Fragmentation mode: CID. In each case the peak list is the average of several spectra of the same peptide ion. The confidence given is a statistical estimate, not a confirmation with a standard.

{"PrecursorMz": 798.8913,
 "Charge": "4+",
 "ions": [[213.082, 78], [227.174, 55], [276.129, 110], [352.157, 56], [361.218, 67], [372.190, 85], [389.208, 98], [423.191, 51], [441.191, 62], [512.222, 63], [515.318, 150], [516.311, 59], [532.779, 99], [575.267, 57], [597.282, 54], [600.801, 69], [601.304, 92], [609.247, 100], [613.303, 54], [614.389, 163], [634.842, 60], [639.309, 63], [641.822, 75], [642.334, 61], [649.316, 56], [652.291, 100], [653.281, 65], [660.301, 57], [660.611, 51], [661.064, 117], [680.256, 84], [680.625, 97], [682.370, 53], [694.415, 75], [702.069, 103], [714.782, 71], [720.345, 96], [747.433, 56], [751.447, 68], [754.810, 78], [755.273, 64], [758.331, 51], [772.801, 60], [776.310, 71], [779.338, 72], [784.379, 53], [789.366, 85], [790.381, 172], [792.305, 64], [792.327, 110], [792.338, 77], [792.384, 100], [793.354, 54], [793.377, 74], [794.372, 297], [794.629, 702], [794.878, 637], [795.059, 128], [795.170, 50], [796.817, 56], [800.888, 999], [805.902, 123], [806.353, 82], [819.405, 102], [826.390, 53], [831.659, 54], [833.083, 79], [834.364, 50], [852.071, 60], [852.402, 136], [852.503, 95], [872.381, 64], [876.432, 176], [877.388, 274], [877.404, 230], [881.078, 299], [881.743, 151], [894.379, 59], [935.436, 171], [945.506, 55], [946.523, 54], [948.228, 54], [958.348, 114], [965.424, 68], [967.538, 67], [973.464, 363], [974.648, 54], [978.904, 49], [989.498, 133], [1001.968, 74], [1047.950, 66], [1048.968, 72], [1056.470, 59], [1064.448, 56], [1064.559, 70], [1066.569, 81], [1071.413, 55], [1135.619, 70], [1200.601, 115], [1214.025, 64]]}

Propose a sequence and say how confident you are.
QFLYSGNPQHLC(cam)HPYQSAPDTHVVLQR, near certain, 99%

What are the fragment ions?
276.129 b2, 361.218 a3, 372.190 b3-NH3, 389.208 b3, 515.318 y4, 532.779 y9++, 614.389 y5, 639.309 b5, 649.316 internal-PDTHVV, 751.447 y6, 792.384 b7-H2O, 793.354 b7-NH3, 793.377 b7-H2O iso1, 794.372 parent-H2O++++, 794.629 parent-NH3++++, 794.878 parent-NH3++++ iso1, 795.059 y20+++, 805.902 y14++, 833.083 y21+++, 852.071 y22+++, 852.402 y22+++ iso1, 852.503 y7, 881.078 y23+++, 935.436 y24+++, 967.538 y8, 1001.968 y17-H2O++, 1056.470 b18-NH3++, 1064.559 y9, 1135.619 y10

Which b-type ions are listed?
b2, b3 and b5.

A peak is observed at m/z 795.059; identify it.
m/z 795.059, ion y20+++, the last 20 residues (PQHLCHPYQSAPDTHVVLQR), charge 3+.

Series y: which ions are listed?
y4, y5, y6, y7, y8, y9, y10, y14, y20, y21, y22, y23 and y24.